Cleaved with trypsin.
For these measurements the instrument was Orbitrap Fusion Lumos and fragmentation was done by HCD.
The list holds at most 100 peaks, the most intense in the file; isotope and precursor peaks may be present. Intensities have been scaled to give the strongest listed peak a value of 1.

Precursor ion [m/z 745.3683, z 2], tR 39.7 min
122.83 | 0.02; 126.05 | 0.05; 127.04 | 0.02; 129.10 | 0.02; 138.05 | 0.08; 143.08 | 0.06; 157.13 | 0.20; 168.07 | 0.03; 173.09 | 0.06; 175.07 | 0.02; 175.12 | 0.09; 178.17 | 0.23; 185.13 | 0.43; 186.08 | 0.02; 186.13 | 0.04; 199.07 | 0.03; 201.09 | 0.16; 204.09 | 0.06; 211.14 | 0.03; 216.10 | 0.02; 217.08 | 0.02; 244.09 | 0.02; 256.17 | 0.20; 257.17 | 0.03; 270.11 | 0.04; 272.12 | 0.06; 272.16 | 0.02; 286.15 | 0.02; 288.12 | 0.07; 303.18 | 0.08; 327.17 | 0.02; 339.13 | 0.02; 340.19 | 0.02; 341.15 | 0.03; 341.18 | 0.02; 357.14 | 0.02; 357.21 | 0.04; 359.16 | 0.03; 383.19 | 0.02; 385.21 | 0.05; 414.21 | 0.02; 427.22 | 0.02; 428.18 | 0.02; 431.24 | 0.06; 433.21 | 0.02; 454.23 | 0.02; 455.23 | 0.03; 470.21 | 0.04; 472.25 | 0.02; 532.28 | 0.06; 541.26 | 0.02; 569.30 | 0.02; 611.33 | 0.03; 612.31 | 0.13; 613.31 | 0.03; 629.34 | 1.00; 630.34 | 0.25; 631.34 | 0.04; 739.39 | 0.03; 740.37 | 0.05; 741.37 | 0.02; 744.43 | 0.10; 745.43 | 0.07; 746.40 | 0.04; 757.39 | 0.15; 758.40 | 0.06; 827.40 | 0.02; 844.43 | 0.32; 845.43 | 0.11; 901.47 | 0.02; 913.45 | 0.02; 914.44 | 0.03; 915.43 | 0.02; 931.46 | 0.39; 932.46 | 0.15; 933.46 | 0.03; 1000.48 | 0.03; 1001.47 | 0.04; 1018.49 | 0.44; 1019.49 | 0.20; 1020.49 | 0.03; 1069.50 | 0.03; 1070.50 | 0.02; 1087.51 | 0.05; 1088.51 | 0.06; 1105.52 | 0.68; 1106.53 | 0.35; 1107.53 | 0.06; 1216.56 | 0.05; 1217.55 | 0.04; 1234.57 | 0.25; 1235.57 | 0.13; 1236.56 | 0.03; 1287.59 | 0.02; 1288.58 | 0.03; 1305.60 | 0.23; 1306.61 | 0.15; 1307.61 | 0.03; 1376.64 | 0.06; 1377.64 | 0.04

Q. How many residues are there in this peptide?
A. 14 residues in total.

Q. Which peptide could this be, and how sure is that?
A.
* LAAESSSSQPTQQR [secure]

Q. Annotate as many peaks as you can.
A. int. AA = 143.08, a2 = 157.13, int. AE-CO = 173.09, int. SS = 175.07, y1 = 175.12, b2 = 185.13, b2 isotope = 186.13, int. ES-H2O = 199.07, int. AE = 201.09, int. SQ = 216.10, int. ES = 217.08, b3 = 256.17, b3 isotope = 257.17, int. AES-H2O = 270.11, int. AAE = 272.12, y2-NH3 = 286.15, int. AES = 288.12, y2 = 303.18, int. QPT = 327.17, a4 = 357.21, int. AAES = 359.16, b4 = 385.21, y3-NH3 = 414.21, y3 = 431.24, b5-H2O = 454.23, int. QPTQ = 455.23, b5 = 472.25, y4 = 532.28, b6-H2O = 541.26, y5-H2O = 611.33, y5-NH3 = 612.31, y5-NH3 isotope = 613.31, y5 = 629.34, y5 isotope = 630.34, y5 2nd isotope = 631.34, y6-H2O = 739.39, y6-NH3 = 740.37, y6-NH3 isotope = 741.37, y6 = 757.39, y6 isotope = 758.40, y7-NH3 = 827.40, y7 = 844.43, y7 isotope = 845.43, y8-H2O = 913.45, y8-NH3 = 914.44, y8 = 931.46, y8 isotope = 932.46, y8 2nd isotope = 933.46, y9-H2O = 1000.48, y9-NH3 = 1001.47, y9 = 1018.49, y9 isotope = 1019.49, y9 2nd isotope = 1020.49, y10-H2O = 1087.51, y10-H2O isotope = 1088.51, y10 = 1105.52, y10 isotope = 1106.53, y10 2nd isotope = 1107.53, y11-H2O = 1216.56, y11-H2O isotope = 1217.55, y11 = 1234.57, y11 isotope = 1235.57, y11 2nd isotope = 1236.56, y12-H2O = 1287.59, y12-NH3 = 1288.58, y12 = 1305.60, y12 isotope = 1306.61, y12 2nd isotope = 1307.61, y13 = 1376.64, y13 isotope = 1377.64

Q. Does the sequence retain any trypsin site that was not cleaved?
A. Zero missed sites.

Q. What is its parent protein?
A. Dystrobrevin alpha (Dtna, Q9D2N4, Mus musculus), residues 441 to 454.